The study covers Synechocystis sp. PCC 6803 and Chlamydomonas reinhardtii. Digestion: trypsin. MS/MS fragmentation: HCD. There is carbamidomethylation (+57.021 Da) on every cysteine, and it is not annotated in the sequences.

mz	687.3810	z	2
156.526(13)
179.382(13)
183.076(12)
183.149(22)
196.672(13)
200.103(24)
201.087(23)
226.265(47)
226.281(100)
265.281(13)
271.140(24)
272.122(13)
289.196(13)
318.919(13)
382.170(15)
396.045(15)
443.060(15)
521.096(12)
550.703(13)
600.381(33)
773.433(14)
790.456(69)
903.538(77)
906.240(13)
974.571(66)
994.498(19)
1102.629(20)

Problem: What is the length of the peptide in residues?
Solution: 13 residues in total.

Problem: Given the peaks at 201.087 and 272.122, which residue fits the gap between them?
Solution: Gap 71.035: alanine (A), residue mass 71.037.

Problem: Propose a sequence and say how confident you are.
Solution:
1. EAAQALW(+3.99)GLAALR (prob. 0.90)

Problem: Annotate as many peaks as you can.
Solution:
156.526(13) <?>
179.382(13) <?>
183.076(12) <b2-H2O>
183.149(22) <?>
196.672(13) <?>
200.103(24) <internal AQ>
201.087(23) <b2>
226.265(47) <?>
226.281(100) <?>
265.281(13) <?>
271.140(24) <internal AAQ>
272.122(13) <b3>
289.196(13) <?>
318.919(13) <?>
382.170(15) <b4-H2O>
396.045(15) <?>
443.060(15) <?>
521.096(12) <?>
550.703(13) <?>
600.381(33) <y6>
773.433(14) <y7-NH3>
790.456(69) <y7>
903.538(77) <y8>
906.240(13) <?>
974.571(66) <y9>
994.498(19) <?>
1102.629(20) <y10>